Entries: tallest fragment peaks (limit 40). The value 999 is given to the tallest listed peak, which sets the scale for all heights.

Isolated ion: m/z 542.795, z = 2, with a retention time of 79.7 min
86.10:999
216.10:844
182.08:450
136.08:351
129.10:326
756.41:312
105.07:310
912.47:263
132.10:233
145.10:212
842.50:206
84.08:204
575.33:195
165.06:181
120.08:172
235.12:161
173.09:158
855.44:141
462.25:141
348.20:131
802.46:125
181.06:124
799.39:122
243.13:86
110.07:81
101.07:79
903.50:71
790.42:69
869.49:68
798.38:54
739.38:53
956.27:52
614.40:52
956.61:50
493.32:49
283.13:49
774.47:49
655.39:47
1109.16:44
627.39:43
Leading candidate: SQIPHLNLY
Certainty: 0.98
Alternative assignments: none
Theoretical neutral mass: 1083.5713 Da; Share of listed intensity explained: 54%; Cleavages seen: 4 of 8; Protein match: Zinc finger protein 555 (ZNF555, Q8NEP9); Species: Homo sapiens; Observed mass: 1083.575 Da
Fragment matches: 86.10 = L/I immonium, 101.07 = Q immonium, 110.07 = H immonium, 136.08 = Y immonium, 182.08 = y1, 216.10 = b2, 235.12 = internal-PH, 348.20 = internal-IPH, 462.25 = internal-PHLN, 575.33 = internal-PHLNL, 739.38 = y6-NH3, 756.41 = y6, 790.42 = b7, 869.49 = y7, 903.50 = b8

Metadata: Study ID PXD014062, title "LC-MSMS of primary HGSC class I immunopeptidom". Derived from Homo sapiens. Conditions of this sample: material: ovarian tumor tissue; clinical group: high-grade serous ovarian carcinoma; extract: MHC class I immunoprecipitated peptides (W6/32). No enzymatic digestion preceded the measurement of these peptides. The instrument used was Q Exactive HF.